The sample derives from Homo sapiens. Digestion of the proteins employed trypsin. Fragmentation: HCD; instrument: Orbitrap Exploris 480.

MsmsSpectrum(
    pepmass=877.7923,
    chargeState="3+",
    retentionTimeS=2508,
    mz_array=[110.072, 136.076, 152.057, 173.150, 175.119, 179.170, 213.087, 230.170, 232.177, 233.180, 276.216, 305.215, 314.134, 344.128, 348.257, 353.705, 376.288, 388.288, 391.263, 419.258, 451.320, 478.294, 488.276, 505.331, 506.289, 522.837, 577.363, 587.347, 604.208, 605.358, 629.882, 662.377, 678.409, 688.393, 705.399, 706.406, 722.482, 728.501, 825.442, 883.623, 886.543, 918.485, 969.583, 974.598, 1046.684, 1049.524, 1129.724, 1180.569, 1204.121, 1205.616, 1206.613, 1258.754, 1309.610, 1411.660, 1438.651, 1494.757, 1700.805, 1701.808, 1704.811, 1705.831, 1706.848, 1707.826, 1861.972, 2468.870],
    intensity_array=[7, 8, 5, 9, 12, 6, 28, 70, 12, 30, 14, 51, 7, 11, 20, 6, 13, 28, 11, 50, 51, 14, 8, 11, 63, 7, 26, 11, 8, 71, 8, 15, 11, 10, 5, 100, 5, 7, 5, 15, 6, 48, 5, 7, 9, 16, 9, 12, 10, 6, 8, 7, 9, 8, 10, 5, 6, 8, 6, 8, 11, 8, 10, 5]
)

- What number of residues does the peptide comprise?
  14 residues in total.

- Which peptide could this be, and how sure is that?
  (+304.21)-NSVTPDMMEEM(+15.99)YK(+304.21)K(+304.21) (confidence 0.99)

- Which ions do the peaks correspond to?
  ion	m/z
imm(Y)	136.076
PD internal	213.087
intact tag	305.215
TPD internal	314.134
PDM internal	344.128
a1	391.263
b1	419.258
y1	451.320
a2	478.294
b2-H2O	488.276
b2	506.289
a3	577.363
b3-H2O	587.347
PDMME internal	604.208
b3	605.358
a4	678.409
b4-H2O	688.393
b4	706.406
y2	883.623
b6	918.485
y3	1046.684
b7	1049.524
y4-CH4SO	1129.724
b8	1180.569
b9	1309.610
b10	1438.651
y10-CH4SO	1861.972

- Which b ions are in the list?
  b1, b2, b3, b4, b6, b7, b8, b9 and b10.

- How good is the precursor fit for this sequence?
  Compared with the calculated m/z (877.7931), the error amounts to -0.9 ppm.

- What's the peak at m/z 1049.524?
  That peak, m/z 1049.524, is b7: the first 7 residues (NSVTPDM), charge 1+.

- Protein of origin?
  Large ribosomal subunit protein uL18 (RPL5, P46777), residues 229 to 242.